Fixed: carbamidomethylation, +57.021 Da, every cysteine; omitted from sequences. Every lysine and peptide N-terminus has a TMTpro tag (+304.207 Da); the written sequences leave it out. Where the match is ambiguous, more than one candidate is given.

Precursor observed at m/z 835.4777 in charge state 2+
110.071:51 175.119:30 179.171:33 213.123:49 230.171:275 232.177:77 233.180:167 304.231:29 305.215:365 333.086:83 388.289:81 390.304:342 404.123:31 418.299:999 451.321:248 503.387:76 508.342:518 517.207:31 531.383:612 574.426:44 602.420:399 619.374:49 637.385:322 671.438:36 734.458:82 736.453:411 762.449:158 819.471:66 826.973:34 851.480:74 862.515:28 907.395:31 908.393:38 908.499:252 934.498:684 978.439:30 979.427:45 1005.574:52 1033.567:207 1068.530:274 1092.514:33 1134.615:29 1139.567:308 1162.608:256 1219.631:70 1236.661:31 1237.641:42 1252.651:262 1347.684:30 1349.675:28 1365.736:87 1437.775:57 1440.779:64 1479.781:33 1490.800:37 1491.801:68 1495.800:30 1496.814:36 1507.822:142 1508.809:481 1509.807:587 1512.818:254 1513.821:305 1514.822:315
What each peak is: y1 = 451.321, y2 = 508.342, y3 = 637.385, y4 = 736.453, y5 = 851.480, y6 = 908.499, y7 = 1068.530, y8 = 1139.567, y9 = 1252.651, b1 = 418.299, b2 = 531.383, b3 = 602.420, b4 = 762.449, b5 = 819.471, b6 = 934.498, b7 = 1033.567, b8 = 1162.608, b9 = 1219.631, y3-18 = 619.374, a1 = 390.304, a2 = 503.387, a3 = 574.426, a4 = 734.458, a7 = 1005.574, a8 = 1134.615, internal-CGD = 333.086, internal-ACGD = 404.123, whole tag = 305.215
Proposed peptides:
* LLACGDVEGK | 99%
Formula: C60[13C]14H126N14[15N]4O22S | Error: +2.5 ppm | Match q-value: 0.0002 | Measured neutral mass: 1668.941 Da | Residues whose order the peaks leave open: none

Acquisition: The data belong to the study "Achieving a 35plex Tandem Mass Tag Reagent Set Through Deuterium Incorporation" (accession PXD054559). Species of origin: Homo sapiens. Experimental condition: material: cells. Digestion was done with trypsin. Fragmentation by HCD.